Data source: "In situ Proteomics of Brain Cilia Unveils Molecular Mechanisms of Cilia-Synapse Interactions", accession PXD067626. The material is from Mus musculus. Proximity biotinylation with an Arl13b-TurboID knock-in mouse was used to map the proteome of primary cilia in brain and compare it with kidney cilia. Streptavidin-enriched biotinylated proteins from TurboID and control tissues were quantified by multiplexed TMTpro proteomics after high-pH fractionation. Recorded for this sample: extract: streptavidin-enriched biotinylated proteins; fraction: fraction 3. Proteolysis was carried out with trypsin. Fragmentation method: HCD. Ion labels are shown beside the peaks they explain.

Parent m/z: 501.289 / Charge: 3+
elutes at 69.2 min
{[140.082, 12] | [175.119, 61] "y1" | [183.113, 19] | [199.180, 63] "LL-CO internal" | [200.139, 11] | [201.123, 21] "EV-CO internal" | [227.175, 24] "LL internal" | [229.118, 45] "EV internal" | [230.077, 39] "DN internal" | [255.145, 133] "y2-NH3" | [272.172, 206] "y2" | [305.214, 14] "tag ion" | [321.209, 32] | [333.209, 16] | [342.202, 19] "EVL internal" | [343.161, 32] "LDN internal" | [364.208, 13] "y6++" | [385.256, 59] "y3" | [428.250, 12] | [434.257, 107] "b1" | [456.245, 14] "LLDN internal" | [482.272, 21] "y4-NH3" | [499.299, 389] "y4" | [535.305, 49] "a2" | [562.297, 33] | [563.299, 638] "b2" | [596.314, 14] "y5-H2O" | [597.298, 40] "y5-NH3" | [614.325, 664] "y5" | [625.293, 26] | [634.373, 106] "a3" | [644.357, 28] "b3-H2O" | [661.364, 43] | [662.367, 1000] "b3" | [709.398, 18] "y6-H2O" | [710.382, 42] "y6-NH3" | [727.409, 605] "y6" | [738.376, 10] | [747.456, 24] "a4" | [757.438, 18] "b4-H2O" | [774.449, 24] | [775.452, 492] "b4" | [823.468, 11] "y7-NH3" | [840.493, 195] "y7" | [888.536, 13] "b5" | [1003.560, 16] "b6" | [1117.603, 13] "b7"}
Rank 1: (+304.21)-EEVLLDNIPR [almost certain, 99%]
PTMs: a TMTpro tag on the N-terminus
Formula: C60[13C]7H113N15[15N]2O21
Calculated monoisotopic mass: 1500.8472 Da
Explained intensity: 96%
Backbone bonds with an ion: 9 of 9
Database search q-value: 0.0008
Order taken from the database: none